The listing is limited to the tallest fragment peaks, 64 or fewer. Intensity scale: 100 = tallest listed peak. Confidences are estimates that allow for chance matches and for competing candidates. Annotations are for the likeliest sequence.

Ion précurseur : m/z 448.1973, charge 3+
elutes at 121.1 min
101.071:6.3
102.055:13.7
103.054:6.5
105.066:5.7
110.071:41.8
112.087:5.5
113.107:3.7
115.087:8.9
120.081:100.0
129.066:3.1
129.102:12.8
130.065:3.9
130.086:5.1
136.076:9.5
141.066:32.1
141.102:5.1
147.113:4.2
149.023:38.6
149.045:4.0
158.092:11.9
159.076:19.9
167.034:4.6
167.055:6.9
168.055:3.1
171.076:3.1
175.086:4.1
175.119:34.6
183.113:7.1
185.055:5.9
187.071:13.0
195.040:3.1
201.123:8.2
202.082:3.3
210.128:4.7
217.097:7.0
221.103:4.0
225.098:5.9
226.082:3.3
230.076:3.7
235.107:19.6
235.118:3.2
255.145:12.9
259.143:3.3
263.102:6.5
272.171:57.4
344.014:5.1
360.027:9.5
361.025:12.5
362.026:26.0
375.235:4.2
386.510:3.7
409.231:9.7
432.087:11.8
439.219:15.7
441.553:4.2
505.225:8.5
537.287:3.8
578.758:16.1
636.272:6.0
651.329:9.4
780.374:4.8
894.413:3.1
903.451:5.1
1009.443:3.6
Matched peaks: 175.119 is y1 +R | 272.171 is y2 +P | 409.231 is y3 +H | 537.287 is y4 +Q | 651.329 is y5 +N | 780.374 is y6 +E | 894.413 is y7 +N | 1009.443 is y8 +D | 505.225 is y8 2+ | 578.758 is y9 2+ +F | 636.272 is y10 2+ +D | 187.071 is b2 +AD | 158.092 is y1-NH3 | 255.145 is y2-NH3 | 159.076 is a2 | 202.082 is int. DN-CO | 230.076 is int. DN | 235.107 is int. DF-CO | 235.118 is int. HP | 263.102 is int. DF | 101.071 is imm(Q) | 102.055 is imm(E) | 110.071 is imm(H) | 112.087 is imm(R-NH3) | 120.081 is imm(F)
Best hit: ADFDNENQHPR [very strong]
Chemical formula: C55H79N19O21 | Mass error: +0.2 ppm | Cleavages seen: 10 of 10 | Observed mass: 1341.570 Da | Stretches of unproven order: none

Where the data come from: The sample analysed here came from Brugia malayi. Conditions of this sample: material: whole worms; time: adult male; treatment: PNGase F deglycosylation in 18O water; extract: total tryptic peptides (no enrichment). enzyme=trypsin. These spectra were measured on Q Exactive.